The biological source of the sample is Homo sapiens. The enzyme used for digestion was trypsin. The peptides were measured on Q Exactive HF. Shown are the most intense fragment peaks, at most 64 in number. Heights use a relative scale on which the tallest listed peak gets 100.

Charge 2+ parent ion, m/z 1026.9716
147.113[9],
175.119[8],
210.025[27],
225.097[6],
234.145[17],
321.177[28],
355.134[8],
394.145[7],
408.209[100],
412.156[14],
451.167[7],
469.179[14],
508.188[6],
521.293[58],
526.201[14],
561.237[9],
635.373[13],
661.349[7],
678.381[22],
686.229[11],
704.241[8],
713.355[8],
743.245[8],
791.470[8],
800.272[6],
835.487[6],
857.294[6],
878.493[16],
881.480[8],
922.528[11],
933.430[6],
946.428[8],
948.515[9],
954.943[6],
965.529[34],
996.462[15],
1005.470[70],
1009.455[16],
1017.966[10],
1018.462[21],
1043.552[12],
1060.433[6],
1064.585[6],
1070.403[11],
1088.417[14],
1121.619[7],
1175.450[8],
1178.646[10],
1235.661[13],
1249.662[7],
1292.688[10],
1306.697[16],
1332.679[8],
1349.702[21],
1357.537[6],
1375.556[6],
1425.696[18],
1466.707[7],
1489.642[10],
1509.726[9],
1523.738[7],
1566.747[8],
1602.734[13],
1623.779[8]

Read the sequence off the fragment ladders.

The neutral mass is 2051.929 Da for the 2+ precursor at m/z 1026.9716.

y series (read from the C-terminus; start 19.018, water plus a proton):
y1 147.113: +128.095 = K
y2 234.145: +87.032 = S
y3 321.177: +87.032 = S
y4 408.209: +87.032 = S
y5 521.293: +113.084 = L/I
y6 678.381: +157.088 = R(+0.98)
y7 791.470: +113.089 = L/I
y8 878.493: +87.023 = S
y9 965.529: +87.036 = S
y10 1064.585: +99.056 = V
y11 1121.619: +57.034 = G
y12 1178.646: +57.027 = G
y13 1235.661: +57.015 = G
y14 1292.688: +57.027 = G
y15 1349.702: +57.014 = G
y16 1509.726: +160.024 = C(+57.02)
y17 1566.747: +57.021 = G
y18 1623.779: +57.032 = G
Spacing between the final y ion and MH+: 429.16 = a gap (residues unknown)

b-ion ladder, read starting at the N-terminus, from a single proton (1.007):
b 704.241: +703.234 = a gap (residues unknown)
b 1088.417: +384.176 = a gap (residues unknown)
b 1175.450: +87.033 = S
b 1375.556: +200.106 = a gap that may be L/I + S, or T + V (this step gives no order)

Together the steps give <429.16>GGC[Carbamidomethyl]GGGGGVSSLR[Deamidated]LSSSK, with each open stretch written as its mass. Mass does not tell L from I, so L stands for either.

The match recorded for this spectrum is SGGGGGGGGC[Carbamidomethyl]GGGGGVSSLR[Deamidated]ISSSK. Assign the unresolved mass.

SGGGGGG accounts for the 429.16 gap (calc. 429.161).
Its calculated mass is 2051.929 Da, and the precursor gives 2051.929.

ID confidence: 90%
Matched peaks: {"y1": 147.113, "y2": 234.145, "y3": 321.177, "y4": 408.209, "y5": 521.293, "y6": 678.381, "y7": 791.470, "y8": 878.493, "y9": 965.529, "y10": 1064.585, "y11": 1121.619, "y12": 1178.646, "y13": 1235.661, "y14": 1292.688, "y15": 1349.702, "y16": 1509.726, "y17": 1566.747, "y18": 1623.779, "y23++": 954.943, "b10": 704.241, "b16": 1088.417, "b17": 1175.450, "b19": 1375.556, "y6-NH3": 661.349, "y15-NH3": 1332.679, "y23-NH3++": 946.428, "b6-H2O": 355.134, "b7-H2O": 412.156, "b8-H2O": 469.179, "b9-H2O": 526.201, "b10-H2O": 686.229, "b11-H2O": 743.245, "b12-H2O": 800.272, "b13-H2O": 857.294, "b16-H2O": 1070.403, "p-H2O++": 1017.966, "p-NH3++": 1018.462}